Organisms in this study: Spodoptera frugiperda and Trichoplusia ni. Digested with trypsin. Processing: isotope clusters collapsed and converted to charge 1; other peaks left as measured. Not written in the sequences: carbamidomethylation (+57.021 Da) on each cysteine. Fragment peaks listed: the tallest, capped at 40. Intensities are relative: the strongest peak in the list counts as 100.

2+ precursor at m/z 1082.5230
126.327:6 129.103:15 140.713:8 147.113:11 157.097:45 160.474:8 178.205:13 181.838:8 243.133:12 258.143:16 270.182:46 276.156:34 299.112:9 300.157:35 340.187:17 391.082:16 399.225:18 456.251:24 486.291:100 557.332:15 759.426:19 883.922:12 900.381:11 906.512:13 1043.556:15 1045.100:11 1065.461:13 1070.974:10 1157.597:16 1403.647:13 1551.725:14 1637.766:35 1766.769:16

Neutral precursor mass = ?
2163.031 Da, which is the difference m/z − 1.00728 multiplied by 2.

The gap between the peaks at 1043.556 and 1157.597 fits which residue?
Subtraction gives 114.041, which matches the residue mass of asparagine (N) (114.043).

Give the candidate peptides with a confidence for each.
{"[Carbamyl]-LLEGASFMDNHFTTAPLEK": 0.90}

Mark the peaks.
y4 = 486.29, b2 = 270.18, b1 = 157.10, internal-LEG = 300.16, y14 = 1637.77, y2 = 276.16, b4 = 456.25, y7 = 759.43, b3 = 399.23, internal-PLE = 340.19, y2-H2O = 258.14, y10 = 1157.60, y5 = 557.33, y9 = 1043.56, a1 = 129.10, internal-LE = 243.13, y1 = 147.11